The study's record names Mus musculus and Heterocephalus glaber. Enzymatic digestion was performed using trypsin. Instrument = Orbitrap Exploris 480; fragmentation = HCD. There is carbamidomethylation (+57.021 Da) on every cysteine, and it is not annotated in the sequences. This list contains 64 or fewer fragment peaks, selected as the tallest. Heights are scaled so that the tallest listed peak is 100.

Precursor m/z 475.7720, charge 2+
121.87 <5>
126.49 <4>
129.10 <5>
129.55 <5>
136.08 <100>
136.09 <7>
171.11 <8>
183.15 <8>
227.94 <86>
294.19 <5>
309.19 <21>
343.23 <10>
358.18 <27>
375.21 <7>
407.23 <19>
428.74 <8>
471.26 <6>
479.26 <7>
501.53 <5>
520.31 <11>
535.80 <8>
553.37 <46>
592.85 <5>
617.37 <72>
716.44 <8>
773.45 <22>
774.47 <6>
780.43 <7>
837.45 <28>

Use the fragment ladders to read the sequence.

Converting the precursor at m/z 475.7720 (2+) to neutral mass gives 949.529 Da.

In the y series, reading runs from the C-terminus and begins at water plus a proton (19.018):
y ion 407.23: +388.21 = a stretch of undetermined residues
y ion 520.31: +113.08 = L/I
y ion 617.37: +97.06 = P
y ion 780.43: +163.06 = Y
y ion 837.45: +57.02 = G
Last y -> MH+ (whole peptide): 113.09 = L/I

These steps get as far as LGYPL[388.21 Da], leaving the gaps open. Mass does not tell L from I, so L stands for either.

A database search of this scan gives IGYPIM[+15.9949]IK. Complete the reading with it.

The gap of 388.21 is M[+15.9949]IK, calculated 388.214.
Whole peptide: calculated 949.531 Da, measured 949.529.

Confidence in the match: 99%
Marked peaks:
m/z 129.10: y1-H2O
m/z 136.08: immonium Y
m/z 171.11: b2
m/z 309.19: y5++
m/z 343.23: y3-CH4SO
m/z 358.18: internal-PIM[+15.9949]
m/z 407.23: y3
m/z 471.26: internal-PIM[+15.9949]I
m/z 520.31: y4
m/z 553.37: y5-CH4SO
m/z 617.37: y5
m/z 716.44: y6-CH4SO
m/z 780.43: y6
m/z 837.45: y7